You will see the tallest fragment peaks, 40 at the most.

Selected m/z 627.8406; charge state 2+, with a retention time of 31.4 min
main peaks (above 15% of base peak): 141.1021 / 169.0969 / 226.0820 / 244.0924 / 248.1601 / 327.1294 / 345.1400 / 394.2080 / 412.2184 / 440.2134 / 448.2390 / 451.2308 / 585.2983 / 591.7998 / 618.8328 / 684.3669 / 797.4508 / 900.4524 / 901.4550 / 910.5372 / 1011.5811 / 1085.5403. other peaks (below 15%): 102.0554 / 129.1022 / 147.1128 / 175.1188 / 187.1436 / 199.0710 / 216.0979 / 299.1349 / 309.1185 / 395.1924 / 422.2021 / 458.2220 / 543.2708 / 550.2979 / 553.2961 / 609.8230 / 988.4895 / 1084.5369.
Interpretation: ENTIIVHAETK, 0.99
PTMs: none; Calculated monoisotopic mass: 1253.6616 Da; Mass error: +4.0 ppm; Backbone bonds with an ion: 8 of 10; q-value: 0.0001; From protein: pectinesterase (AXG93_2587s1480, A0A176WSB1); Taxon: Marchantia polymorpha; Neutral mass: 1253.667 Da
Annotation:
102.0554: a1
129.1022: y1-H2O
147.1128: y1
216.0979: a2
226.0820: b2-H2O
244.0924: b2
248.1601: y2
327.1294: b3-H2O
345.1400: b3
440.2134: b4-H2O
448.2390: y4
458.2220: b4
553.2961: b5-H2O
585.2983: y5
618.8328: prec-H2O²⁺
684.3669: y6
797.4508: y7
910.5372: y8
1011.5811: y9

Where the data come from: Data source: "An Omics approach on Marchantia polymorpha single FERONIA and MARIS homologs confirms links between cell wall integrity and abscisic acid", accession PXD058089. organism=Marchantia polymorpha. Experimental condition: run type: fraction series; material: thallus with rhizoids; pooled conditions: Tak-1, Tak-2, Mpfer-1, Mpmri-1; extract: strong cation exchange fractionation; fraction: SCX fraction 5. The peptides come from proteins digested with trypsin. Spectra were recorded on Q Exactive Plus using HCD fragmentation.